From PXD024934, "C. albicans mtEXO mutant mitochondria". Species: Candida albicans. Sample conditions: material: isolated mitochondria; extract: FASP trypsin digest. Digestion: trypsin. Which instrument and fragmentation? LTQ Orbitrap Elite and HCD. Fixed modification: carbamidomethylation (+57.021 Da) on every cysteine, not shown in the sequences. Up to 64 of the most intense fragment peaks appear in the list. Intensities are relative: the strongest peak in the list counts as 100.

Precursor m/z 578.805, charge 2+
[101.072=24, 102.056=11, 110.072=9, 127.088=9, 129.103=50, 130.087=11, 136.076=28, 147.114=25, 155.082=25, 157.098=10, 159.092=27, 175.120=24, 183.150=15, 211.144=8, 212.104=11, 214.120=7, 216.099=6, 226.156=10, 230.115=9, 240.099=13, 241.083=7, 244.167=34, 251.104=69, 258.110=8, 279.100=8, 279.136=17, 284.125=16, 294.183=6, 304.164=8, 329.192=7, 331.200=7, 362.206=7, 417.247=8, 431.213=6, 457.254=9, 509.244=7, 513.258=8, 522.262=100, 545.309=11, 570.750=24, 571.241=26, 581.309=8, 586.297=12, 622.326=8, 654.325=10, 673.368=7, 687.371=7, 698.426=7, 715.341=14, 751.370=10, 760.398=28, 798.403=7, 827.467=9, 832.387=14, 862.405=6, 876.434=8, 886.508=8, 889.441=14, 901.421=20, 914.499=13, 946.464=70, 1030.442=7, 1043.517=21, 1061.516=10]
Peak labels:
ion	m/z
y1	175.12
y2	304.16
y3	417.25
y4	545.31
y5	673.37
y6	760.40
y7	889.44
y8	946.46
y9	1043.52
y9++	522.26
b2	211.14
y9-H2O++	513.26
a2	183.15
PGE internal	284.13
immonium Q	101.07
immonium E	102.06
Candidates, best first:
#1 LPGESQQIER | confident
Molecular formula: C48H81N15O18; Matched intensity: 36%; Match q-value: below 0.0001; Protein's organism: Candida albicans; Neutral mass: 1155.595 Da; Residues whose order the peaks leave open: none
Likely co-fragmented peptide: RVSIIEESPK [z=2] - y1 147.11, y2 244.17, y3 331.20, b6 698.43, b7 827.47, b8 914.50